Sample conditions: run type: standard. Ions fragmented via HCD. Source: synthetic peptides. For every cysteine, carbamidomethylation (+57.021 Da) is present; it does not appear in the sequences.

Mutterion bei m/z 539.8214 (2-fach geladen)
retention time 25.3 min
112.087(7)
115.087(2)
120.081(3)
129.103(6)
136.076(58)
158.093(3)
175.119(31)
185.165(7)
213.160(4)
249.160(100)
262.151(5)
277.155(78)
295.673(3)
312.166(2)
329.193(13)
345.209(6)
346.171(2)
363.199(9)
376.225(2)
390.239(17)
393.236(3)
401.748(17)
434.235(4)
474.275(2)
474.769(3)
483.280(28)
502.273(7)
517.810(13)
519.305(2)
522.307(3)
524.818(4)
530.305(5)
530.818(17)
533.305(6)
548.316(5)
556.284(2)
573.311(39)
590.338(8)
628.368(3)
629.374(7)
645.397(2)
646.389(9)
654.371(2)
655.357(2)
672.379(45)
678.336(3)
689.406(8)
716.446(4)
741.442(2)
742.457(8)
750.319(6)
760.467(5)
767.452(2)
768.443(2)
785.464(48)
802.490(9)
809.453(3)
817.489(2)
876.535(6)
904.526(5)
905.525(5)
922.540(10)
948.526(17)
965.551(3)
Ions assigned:
m/z 175.119: y1 +R
m/z 262.151: y2 +S
m/z 363.199: y3 +T
m/z 519.305: y4 +R
m/z 590.338: y5 +A
m/z 295.673: y5++
m/z 689.406: y6 +V
m/z 345.209: y6++
m/z 802.490: y7 +L
m/z 401.748: y7++
m/z 965.551: y8 +Y
m/z 483.280: y8++
m/z 277.155: b2 +LY
m/z 390.239: b3 +L
m/z 716.446: b6 +VAR
m/z 817.489: b7 +T
m/z 904.526: b8 +S
m/z 158.093: y1-NH3
m/z 346.171: y3-NH3
m/z 502.273: y4-NH3
m/z 573.311: y5-NH3
m/z 672.379: y6-NH3
m/z 785.464: y7-NH3
m/z 393.236: y7-NH3++
m/z 948.526: y8-NH3
m/z 474.275: y8-H2O++
m/z 474.769: y8-NH3++
m/z 249.160: a2
m/z 876.535: a8
m/z 530.818: precursor-H2O++
m/z 185.165: LV-CO internal
m/z 213.160: LV internal
m/z 329.193: ART internal
m/z 376.225: YLV internal
m/z 112.087: R-NH3 immonium
m/z 136.076: Y immonium
m/z 905.525: b8 13C
Proposed sequence: LYLVARTSR
Estimated confidence: confident, 99%
Formula: C48H83N15O13 | Theoretical neutral mass: 1077.6295 Da | Intensity explained: 84% | Neutral mass: 1077.628 Da